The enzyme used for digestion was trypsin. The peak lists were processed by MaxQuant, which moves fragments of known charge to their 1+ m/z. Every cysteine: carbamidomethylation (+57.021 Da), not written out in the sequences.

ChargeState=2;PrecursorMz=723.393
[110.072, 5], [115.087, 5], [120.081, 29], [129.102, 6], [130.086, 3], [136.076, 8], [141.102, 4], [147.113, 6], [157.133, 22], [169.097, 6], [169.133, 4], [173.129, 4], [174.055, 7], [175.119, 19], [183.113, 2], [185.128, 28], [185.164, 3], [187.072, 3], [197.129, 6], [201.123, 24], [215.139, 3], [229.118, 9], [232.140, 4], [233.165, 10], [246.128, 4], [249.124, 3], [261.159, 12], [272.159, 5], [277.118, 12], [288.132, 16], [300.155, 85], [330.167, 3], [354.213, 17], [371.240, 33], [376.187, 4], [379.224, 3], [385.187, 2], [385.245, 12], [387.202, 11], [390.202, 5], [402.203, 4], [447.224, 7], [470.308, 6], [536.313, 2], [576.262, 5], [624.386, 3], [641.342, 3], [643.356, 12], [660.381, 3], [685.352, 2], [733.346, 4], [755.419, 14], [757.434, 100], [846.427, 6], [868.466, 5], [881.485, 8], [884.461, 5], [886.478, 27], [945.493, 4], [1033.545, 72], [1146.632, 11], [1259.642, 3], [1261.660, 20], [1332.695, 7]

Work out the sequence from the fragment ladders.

Precursor m/z = 723.393, charge = 2+, neutral mass = 1444.771 Da.

Series: y; read from: C-terminus; start: water plus a proton (19.018):
y1 175.119: +156.101 = R
y3 371.240: +196.121 = a gap that may be P + V (this step gives no order)
y4 470.308: +99.068 = V
y5 660.381: +190.073 = W(+3.99)
y6 757.434: +97.053 = P
y7 886.478: +129.044 = E
y8 1033.545: +147.067 = F
y9 1146.632: +113.087 = L/I
y10 1261.660: +115.028 = D
y11 1332.695: +71.035 = A
Last y ion to whole peptide (MH+): 113.08 = L/I

b-ion ladder, read starting at the N-terminus, from a single proton (1.007):
b2 185.128: +184.121 = a gap that may be A + L/I (this step gives no order)
b3 300.155: +115.027 = D

Result: LADLFEPW[Trp->Kynurenin]V(196.121 Da)R, incomplete where a mass is shown. I and L are not distinguished.

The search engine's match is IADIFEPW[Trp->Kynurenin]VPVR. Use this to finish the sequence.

PV accounts for the 196.121 gap (calc. 196.121).
The whole peptide comes to 1444.771 Da, against 1444.771 measured.

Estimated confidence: 90%
Fragment matches:
175.12  y1
371.24  y3
470.31  y4
660.38  y5
757.43  y6
379.22  y6(2+)
886.48  y7
1033.55  y8
1146.63  y9
1261.66  y10
1332.70  y11
185.13  b2
300.16  b3
354.21  y3-NH3
643.36  y5-NH3
868.47  y7-H2O
157.13  a2
272.16  a3
169.13  internal VP-CO
187.07  internal AD
197.13  internal VP
201.12  internal DI-CO
229.12  internal DI
233.17  internal IF-CO
249.12  internal FE-CO
261.16  internal IF
277.12  internal FE
288.13  internal PW[Trp->Kynurenin]
376.19  internal DIF
387.20  internal PW[Trp->Kynurenin]V
390.20  internal IFE
447.22  internal ADIF
120.08  immonium F